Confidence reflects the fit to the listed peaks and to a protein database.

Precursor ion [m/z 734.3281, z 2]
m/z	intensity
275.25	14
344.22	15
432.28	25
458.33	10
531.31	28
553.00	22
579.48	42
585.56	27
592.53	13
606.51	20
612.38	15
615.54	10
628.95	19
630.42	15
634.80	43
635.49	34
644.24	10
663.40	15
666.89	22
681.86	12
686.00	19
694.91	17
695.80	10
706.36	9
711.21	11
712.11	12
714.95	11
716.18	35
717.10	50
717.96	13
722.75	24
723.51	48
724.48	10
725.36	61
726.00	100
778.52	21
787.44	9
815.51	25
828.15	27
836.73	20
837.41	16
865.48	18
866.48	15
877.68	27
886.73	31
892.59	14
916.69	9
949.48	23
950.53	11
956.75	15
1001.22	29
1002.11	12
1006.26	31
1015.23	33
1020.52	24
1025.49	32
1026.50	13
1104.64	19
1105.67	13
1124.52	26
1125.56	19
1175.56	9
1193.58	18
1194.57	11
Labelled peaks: y6 at 606.51; y7 at 663.40; y8 at 778.52; y9 at 865.48; y10 at 1025.49; y11 at 1124.52; y12++ at 612.38; b3 at 344.22; y5-H2O at 531.31; b7-H2O at 787.44; parent-H2O++ at 725.36; y10 iso1 at 1026.50; y11 iso1 at 1125.56
Match: MLVVC[Carbamidomethyl]SDGGEASSR (secure)
Elemental formula: C57H98N18O23S2
Monoisotopic mass: 1466.6494 Da
Error: -5.3 ppm
Matched intensity: 21%
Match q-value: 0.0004
From protein: Uncharacterized protein (CHLRE_16g663150v5, A8J8T6)
Protein positions: 107-120
Observed mass: 1466.642 Da

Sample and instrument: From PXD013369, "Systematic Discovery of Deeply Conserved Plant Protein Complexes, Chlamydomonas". The material is from Chlamydomonas reinhardtii. Experimental condition: run type: fraction series; strain: UTEX 2337 (cell wall-less); material: whole cells; extract: nuclear extract (CelLytic PN kit); method: size exclusion fractionation (BioSep-SEC-s4000), Orbitrap Fusion; fraction: 34. Peptides were generated by digestion with trypsin. The fragment scans are low resolution (about ±0.5 m/z).